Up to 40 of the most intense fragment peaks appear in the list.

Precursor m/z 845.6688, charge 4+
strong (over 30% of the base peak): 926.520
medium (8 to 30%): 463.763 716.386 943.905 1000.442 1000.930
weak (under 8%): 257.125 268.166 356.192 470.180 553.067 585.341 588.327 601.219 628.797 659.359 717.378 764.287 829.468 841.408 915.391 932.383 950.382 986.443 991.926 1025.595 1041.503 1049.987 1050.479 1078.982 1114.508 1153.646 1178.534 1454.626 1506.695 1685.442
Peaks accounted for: y(5) at 588.327, y(6) at 659.359, y(7) at 716.386, y(8) at 829.468, y(9) at 926.520, y(9)^2 at 463.763, y(10) at 1025.595, y(11) at 1153.646, b(5) at 470.180, b(6) at 601.219, b(7) at 764.287, b(9) at 950.382, b(13) at 1454.626, b(17)^2 at 915.391, b(18)^2 at 943.905, b(19)^2 at 1000.442, b(20)^2 at 1049.987, b(9)-18 at 932.383, b(19)-17^2 at 991.926, prec-17^4 at 841.408, internal GAQ at 257.125, internal PIG at 268.166, internal VGAQ at 356.192
Candidates:
1) GGSMHMYSVKN[Deamidated]NFFGGNGIVGAQVPIGAGLGWR, 0.35
2) GGSMHMYSVKNN[Deamidated]FFGGNGIVGAQVPIGAGLGWR, 0.35
3) GGSMHMYSVKNNFFGGN[Deamidated]GIVGAQVPIGAGLGWR, 0.25

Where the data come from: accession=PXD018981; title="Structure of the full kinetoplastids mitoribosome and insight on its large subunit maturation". Species listed for the study: Leishmania tarentolae and Trypanosoma cruzi cruzi. Protein digestion was performed with trypsin. Recorded on Q Exactive.